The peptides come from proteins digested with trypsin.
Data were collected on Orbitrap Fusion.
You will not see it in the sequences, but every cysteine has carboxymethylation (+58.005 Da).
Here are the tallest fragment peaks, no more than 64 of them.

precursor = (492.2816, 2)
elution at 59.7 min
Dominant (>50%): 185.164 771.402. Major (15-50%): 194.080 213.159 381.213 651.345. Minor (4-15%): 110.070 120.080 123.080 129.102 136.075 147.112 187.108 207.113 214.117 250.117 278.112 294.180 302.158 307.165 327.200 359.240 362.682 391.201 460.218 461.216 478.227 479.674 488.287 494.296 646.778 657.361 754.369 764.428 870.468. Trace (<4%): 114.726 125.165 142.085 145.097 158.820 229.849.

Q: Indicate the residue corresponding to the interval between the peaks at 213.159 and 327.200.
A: The gap comes to 114.041. The residue that fits is asparagine (N), residue mass 114.043.

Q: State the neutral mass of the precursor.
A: A neutral mass of 982.549 Da follows from (m/z − 1.00728) × 2.

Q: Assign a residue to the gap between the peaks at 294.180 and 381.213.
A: For a gap of 87.033, the match is serine (S), with residue mass 87.032.

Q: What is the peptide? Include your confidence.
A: LVNYISFK (99%)

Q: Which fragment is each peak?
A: 120.080: immonium F, 129.102: y1-H2O, 136.075: immonium Y, 147.112: y1, 185.164: a2, 213.159: b2, 214.117: int. VN, 250.117: int. NY-CO, 278.112: int. NY, 294.180: y2, 327.200: b3, 381.213: y3, 478.227: int. NYIS, 494.296: y4, 657.361: y5, 754.369: y6-NH3, 771.402: y6, 870.468: y7

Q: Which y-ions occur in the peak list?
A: y1, y2, y3, y4, y5, y6 and y7.

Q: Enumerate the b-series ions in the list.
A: b2 and b3.